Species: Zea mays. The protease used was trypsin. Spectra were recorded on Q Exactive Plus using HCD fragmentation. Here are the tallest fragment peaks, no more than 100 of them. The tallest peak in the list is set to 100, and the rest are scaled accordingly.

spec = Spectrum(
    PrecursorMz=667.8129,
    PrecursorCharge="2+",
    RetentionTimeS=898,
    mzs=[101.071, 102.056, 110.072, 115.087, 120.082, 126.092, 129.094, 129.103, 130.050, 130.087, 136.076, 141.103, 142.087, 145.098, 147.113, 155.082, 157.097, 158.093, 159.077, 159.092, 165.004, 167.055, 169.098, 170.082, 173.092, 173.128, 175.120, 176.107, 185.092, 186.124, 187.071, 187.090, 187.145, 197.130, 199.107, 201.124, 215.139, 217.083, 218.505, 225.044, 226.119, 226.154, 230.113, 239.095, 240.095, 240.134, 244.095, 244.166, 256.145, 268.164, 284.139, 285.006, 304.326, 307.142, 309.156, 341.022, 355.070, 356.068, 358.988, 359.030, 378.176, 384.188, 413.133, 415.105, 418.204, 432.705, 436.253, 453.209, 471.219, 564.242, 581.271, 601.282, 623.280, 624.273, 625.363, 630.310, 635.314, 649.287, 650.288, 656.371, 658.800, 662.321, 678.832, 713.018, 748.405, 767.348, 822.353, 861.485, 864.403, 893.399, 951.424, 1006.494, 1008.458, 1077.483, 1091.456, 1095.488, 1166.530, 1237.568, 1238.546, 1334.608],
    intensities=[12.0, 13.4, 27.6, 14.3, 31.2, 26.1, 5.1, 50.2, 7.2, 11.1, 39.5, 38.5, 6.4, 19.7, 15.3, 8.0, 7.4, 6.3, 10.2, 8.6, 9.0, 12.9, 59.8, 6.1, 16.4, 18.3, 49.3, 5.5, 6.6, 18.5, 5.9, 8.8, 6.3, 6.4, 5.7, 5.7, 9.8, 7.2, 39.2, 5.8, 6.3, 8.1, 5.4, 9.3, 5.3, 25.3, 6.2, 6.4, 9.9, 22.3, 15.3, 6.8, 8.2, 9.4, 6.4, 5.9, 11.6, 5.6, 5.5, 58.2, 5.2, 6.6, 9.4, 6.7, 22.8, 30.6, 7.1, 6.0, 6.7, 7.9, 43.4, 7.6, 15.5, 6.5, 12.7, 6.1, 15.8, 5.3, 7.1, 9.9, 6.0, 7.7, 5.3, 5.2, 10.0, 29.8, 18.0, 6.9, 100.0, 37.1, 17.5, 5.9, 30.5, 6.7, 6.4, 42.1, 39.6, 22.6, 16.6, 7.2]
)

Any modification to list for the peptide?
No modifications to list.

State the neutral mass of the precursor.
The value is 1333.611 Da, the product of (m/z − 1.00728) and 2.

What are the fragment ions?
- y(1) +R, 175.12
- y(4) +GAD, 418.20
- y(5) +Y, 581.27
- y(6) +W, 767.35
- y(7) +P, 864.40
- y(7)²⁺, 432.71
- y(8) +S, 951.42
- y(9) +G, 1008.46
- y(10) +S, 1095.49
- y(11) +A, 1166.53
- y(12) +A, 1237.57
- b(2) +PA, 169.10
- b(3) +A, 240.13
- b(5) +SG, 384.19
- b(6) +S, 471.22
- y(1)-NH3, 158.09
- y(5)-NH3, 564.24
- y(10)-H2O, 1077.48
- b(4)-H2O, 309.16
- b(6)-H2O, 453.21
- a(2), 141.10
- precursor-H2O²⁺, 658.80
- precursor, 1334.61
- int(SP-CO), 157.10
- int(AS), 159.08
- int(SP), 185.09
- int(AD), 187.07
- int(AAS), 230.11
- int(GAD), 244.10
- int(PW-CO), 256.15
- int(PW), 284.14
- Y immonium, 136.08
- W immonium, 159.09

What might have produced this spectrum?
PAASGSPWYGADR (secure, 99%)

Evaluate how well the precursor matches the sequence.
m/z (calc) = 667.8098; error = +4.6 ppm.

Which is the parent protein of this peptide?
Chlorophyll a-b binding protein, chloroplastic (LOC100274453, B4G143), residues 41 to 53; number of other genes with the same peptide: 4.

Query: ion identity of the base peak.
m/z 864.403 corresponds to y(7), i.e. the last 7 residues (PWYGADR), charge 1+.